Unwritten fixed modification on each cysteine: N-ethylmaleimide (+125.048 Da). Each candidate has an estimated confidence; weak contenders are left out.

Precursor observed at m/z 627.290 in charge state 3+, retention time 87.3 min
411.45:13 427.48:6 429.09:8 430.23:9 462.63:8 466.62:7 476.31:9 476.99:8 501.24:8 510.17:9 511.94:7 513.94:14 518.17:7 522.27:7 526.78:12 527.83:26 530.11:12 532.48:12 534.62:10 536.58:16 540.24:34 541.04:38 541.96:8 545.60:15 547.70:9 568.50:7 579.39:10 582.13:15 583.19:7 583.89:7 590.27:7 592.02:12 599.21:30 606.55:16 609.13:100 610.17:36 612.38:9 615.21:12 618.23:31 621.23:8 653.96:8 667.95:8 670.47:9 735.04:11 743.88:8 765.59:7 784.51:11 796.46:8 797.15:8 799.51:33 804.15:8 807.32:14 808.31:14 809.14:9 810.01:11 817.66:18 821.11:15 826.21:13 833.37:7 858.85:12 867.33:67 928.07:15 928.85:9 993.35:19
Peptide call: MREFEQMEMQFFVK - 99%
Modifications: none; Molecular formula: C84H126N20O23S3; Calculated mass: 1878.8467 Da; Matched intensity: 26%; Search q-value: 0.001; Residues the ladder does not order: M1-Q6, M7-E8
Peak assignments:
522.27	y4-H2O
530.11	y8^2
540.24	y4
541.04	b8^2
606.55	b9^2
799.51	y6
804.15	b6-NH3
817.66	b12^2
821.11	b6
867.33	b13^2

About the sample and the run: Protein digestion was performed with trypsin. For these measurements the instrument was Orbitrap Fusion Lumos and fragmentation was done by CID. Low-resolution MS/MS; allow 0.5 m/z on fragment masses.